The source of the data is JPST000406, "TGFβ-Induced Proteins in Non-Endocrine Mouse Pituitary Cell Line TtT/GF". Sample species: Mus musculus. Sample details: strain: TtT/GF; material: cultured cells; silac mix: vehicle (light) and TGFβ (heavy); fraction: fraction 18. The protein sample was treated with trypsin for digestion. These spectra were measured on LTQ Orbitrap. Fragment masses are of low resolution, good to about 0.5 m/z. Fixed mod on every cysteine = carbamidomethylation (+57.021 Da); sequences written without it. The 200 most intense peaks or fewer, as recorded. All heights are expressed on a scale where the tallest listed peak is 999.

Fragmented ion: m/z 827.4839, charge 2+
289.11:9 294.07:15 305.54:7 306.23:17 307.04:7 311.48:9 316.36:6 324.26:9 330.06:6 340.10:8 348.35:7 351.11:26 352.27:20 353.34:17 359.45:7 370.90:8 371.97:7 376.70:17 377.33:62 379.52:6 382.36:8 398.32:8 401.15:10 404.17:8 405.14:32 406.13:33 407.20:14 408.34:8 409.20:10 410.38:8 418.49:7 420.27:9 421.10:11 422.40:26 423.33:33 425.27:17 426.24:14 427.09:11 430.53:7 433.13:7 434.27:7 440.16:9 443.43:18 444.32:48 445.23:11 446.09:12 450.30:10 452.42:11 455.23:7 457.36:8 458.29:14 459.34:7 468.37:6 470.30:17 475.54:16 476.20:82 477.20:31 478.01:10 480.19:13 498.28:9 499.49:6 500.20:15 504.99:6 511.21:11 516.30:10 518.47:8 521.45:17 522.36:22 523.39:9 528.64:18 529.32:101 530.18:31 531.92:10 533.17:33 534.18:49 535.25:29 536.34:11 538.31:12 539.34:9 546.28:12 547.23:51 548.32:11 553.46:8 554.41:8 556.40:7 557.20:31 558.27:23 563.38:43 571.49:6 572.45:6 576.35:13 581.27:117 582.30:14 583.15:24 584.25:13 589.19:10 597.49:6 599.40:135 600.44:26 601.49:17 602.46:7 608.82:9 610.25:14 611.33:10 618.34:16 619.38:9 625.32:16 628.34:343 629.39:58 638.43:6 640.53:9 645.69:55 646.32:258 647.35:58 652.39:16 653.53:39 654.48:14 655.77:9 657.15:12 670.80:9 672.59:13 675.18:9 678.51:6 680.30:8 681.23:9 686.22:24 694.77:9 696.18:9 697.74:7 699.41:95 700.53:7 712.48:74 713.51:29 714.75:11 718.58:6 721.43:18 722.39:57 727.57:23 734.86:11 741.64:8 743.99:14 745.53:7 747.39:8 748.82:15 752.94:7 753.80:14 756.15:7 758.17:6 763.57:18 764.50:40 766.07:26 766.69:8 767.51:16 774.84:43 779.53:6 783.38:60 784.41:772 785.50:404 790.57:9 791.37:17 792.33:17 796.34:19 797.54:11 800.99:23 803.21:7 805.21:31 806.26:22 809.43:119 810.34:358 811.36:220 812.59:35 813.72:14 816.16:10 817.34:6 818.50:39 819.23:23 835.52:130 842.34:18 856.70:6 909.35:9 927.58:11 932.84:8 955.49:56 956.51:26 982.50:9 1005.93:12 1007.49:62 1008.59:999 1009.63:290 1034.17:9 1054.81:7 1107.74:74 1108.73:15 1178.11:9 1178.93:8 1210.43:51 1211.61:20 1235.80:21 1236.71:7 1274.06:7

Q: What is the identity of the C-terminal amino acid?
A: The residue is lysine (K).

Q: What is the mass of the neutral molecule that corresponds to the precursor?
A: 1652.953 Da [(m/z − 1.00728) × 2].

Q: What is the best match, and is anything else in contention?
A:
* TVFAGAVPVLPASPPPK[Label:13C(6)] (almost certain)

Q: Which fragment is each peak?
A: {"444.32": "y4", "445.23": "y4 isotope", "476.20": "b5", "477.20": "b5 isotope", "529.32": "b6-H2O", "547.23": "b6", "548.32": "b6 isotope", "628.34": "b7-H2O", "629.39": "b7-H2O isotope", "646.32": "b7", "647.35": "b7 isotope", "699.41": "y7", "700.53": "y7 isotope", "727.57": "y15(2+)", "818.50": "precursor-H2O(2+)", "955.49": "b10", "956.51": "b10 isotope", "1008.59": "y10", "1009.63": "y10 isotope", "1107.74": "y11", "1108.73": "y11 isotope", "1235.80": "y13", "1236.71": "y13 isotope"}

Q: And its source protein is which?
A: Epidermal growth factor receptor substrate 15-like 1 (Eps15l1, Q60902), residues 217 to 233.

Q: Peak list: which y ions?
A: y4, y7, y10, y11, y13 and y15.

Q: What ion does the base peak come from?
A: The peak at m/z 1008.59 belongs to y10, i.e. the last 10 residues (PVLPASPPPK), charge 1+.